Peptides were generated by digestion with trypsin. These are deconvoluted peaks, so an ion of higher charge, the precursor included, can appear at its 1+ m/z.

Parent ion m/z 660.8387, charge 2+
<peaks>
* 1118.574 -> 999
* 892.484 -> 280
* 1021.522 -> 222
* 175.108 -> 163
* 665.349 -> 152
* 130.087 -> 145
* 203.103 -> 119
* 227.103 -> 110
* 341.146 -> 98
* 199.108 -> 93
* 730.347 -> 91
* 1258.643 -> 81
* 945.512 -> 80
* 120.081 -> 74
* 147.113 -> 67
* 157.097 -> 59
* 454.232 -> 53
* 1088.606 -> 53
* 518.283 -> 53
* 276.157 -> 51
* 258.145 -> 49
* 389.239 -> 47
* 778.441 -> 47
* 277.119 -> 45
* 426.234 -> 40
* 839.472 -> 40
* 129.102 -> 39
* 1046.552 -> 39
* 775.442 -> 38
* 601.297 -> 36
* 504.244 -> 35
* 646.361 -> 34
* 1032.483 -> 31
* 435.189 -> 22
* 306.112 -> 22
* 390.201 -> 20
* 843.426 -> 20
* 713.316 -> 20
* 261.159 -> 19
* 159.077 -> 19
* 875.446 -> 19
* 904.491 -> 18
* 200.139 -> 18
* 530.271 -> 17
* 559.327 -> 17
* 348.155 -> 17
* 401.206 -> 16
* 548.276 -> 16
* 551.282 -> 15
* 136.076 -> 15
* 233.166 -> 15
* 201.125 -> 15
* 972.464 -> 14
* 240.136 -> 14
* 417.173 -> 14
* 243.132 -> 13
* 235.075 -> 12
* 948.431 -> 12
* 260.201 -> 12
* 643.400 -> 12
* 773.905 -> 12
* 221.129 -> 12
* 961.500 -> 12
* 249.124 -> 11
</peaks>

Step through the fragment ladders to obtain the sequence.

Neutral mass 1319.663 Da (precursor m/z 660.8387, 2+).

Series: y; read from: C-terminus; start: water plus a proton (19.018):
y1 147.113: +128.095 = K
y2 276.157: +129.044 = E
y3 389.239: +113.082 = L/I
y4 518.283: +129.044 = E
y5 665.349: +147.066 = F
y6 778.441: +113.092 = L/I
y7 892.484: +114.043 = N
y8 1021.522: +129.038 = E
y9 1118.574: +97.052 = P
Step from the last y ion to MH+: 202.10 = a gap that could be A + M, or T + T

So far the sequence reads [202.10 Da]PENLFELEK, with masses in place of the unread parts. Mass does not tell L from I, so L stands for either.

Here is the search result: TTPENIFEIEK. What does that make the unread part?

Gap 202.10 -> TT (202.095)
Total: 1319.661 Da calculated, 1319.663 Da from the precursor.

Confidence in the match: 99%
What each peak is: 120.08 -> imm F, 129.10 -> y1-H2O, 130.09 -> y1-NH3, 147.11 -> y1, 175.11 -> a2, 199.11 -> internal TP, 203.10 -> b2, 227.10 -> internal PE, 233.17 -> internal IF-CO, 243.13 -> internal EI, 249.12 -> internal FE-CO, 258.15 -> y2-H2O, 261.16 -> internal IF, 276.16 -> y2, 277.12 -> internal FE, 341.15 -> internal PEN, 389.24 -> y3, 390.20 -> internal IFE, 454.23 -> internal PENI, 504.24 -> internal ENIF, 518.28 -> y4, 551.28 -> y9-NH3²⁺, 601.30 -> internal PENIF, 665.35 -> y5, 730.35 -> internal PENIFE, 778.44 -> y6, 875.45 -> y7-NH3, 892.48 -> y7, 1021.52 -> y8, 1118.57 -> y9